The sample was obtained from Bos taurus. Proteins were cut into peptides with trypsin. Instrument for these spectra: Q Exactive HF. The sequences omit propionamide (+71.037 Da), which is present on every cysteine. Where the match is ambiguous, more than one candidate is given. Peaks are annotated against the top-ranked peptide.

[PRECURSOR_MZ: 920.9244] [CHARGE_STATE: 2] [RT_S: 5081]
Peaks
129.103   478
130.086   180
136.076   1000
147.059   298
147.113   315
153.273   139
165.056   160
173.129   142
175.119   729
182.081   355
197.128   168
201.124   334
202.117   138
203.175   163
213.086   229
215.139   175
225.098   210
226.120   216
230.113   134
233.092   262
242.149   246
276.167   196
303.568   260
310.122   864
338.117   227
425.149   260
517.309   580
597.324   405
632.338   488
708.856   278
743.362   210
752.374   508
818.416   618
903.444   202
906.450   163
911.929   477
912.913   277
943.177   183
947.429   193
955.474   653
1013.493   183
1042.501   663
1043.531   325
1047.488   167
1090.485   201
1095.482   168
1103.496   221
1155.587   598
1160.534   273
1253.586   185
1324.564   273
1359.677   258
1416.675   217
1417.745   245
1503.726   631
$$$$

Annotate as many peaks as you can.
175.119 -> y_1 +R; 276.167 -> y_2 +T; 517.309 -> y_4 +QL; 632.338 -> y_5 +D; 818.416 -> y_6 +W; 955.474 -> y_7 +H; 1042.501 -> y_8 +S; 1155.587 -> y_9 +L; 1359.677 -> y_11 +GF; 708.856 -> y_12^2+ +G; 1503.726 -> y_13 +S; 752.374 -> y_13^2+; 338.117 -> b_2 +CY; 425.149 -> b_3 +S; 743.362 -> y_13-H2O^2+; 147.059 -> a_1; 310.122 -> a_2; 911.929 -> precursor-H2O^2+; 173.129 -> internal-LS-CO; 197.128 -> internal-LT-H2O; 201.124 -> internal-LS; 215.139 -> internal-LT; 225.098 -> internal-SH; 242.149 -> internal-QL; 136.076 -> immonium Y

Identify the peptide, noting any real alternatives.
- CYSGGFLSHWDQLTR (confidence 99%)